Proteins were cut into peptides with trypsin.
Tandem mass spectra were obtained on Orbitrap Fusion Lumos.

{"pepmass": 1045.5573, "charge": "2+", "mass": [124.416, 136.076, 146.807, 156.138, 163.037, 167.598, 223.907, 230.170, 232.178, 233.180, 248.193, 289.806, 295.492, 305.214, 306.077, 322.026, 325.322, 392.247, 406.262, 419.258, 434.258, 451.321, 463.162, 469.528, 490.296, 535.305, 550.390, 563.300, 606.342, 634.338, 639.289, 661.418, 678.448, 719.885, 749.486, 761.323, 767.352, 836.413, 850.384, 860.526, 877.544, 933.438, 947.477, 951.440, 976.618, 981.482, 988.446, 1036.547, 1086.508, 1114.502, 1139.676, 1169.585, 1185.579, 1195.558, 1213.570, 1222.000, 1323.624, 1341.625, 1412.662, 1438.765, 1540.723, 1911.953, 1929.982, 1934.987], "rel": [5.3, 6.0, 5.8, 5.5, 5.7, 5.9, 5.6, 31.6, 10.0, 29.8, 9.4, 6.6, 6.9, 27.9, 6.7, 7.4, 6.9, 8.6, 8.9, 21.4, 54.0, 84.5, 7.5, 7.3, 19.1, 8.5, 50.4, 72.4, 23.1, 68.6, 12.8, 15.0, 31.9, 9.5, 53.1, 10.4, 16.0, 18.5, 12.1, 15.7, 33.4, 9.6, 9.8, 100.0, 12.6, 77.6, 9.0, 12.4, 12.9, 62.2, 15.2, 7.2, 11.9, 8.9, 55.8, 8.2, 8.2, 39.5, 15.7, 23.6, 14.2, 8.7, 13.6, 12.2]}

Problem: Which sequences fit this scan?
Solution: [+304.2071]-EEAW[+15.9949]DYVQAQVK[+304.2071]
Chance of being right: 90%
Runners-up: none

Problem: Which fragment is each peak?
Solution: imm. Y 136.076; whole tag 305.214; a1 406.262; b1 434.258; y1 451.321; a2 535.305; y2 550.390; b2 563.300; a3 606.342; b3 634.338; y3-NH3 661.418; y3 678.448; y9-H2O++ 719.885; y4 749.486; b4 836.413; y5-NH3 860.526; y5 877.544; b5-H2O 933.438; b5 951.440; y6 976.618; precursor-H2O++ 1036.547; a6 1086.508; b6 1114.502; y7 1139.676; a7 1185.579; b7-H2O 1195.558; b7 1213.570; b8-H2O 1323.624; b8 1341.625; b9 1412.662; y9-H2O 1438.765; b10 1540.723

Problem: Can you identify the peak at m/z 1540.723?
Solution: m/z 1540.723 is assigned as b10, that is, the first 10 residues (EEAWDYVQAQ), charge 1+.

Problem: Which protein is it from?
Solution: CD82 antigen (Cd82, P40237), residues 137 to 148.

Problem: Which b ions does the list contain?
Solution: b1, b2, b3, b4, b5, b6, b7, b8, b9 and b10.